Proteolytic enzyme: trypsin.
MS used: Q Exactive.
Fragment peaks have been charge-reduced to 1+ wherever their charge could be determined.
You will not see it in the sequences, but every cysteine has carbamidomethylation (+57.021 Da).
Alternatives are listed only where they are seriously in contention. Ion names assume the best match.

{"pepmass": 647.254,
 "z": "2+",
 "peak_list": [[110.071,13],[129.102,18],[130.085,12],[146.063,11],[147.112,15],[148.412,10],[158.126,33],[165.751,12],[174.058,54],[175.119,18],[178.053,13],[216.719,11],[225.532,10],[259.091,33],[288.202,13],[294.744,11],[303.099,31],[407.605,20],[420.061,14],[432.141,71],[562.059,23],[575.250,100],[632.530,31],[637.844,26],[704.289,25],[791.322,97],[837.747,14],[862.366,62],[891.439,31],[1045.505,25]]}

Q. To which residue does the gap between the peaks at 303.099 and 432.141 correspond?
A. It works out to 129.042, which fits glutamate (E) (residue mass 129.043).

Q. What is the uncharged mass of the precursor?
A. With 1.00728 as the proton mass, (m/z − 1.00728) × 2 = 1292.493 Da.

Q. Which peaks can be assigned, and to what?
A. 175.119 = y1 +R; 575.250 = y6; 704.289 = y7 +E; 791.322 = y8 +S; 862.366 = y9 +A; 174.058 = b1 +[Acetyl]-M; 303.099 = b2 +E; 432.141 = b3 +E; 146.063 = a1; 259.091 = internal-EE

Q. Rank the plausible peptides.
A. {"[Acetyl]-MEEASEGGGNDR": 0.99}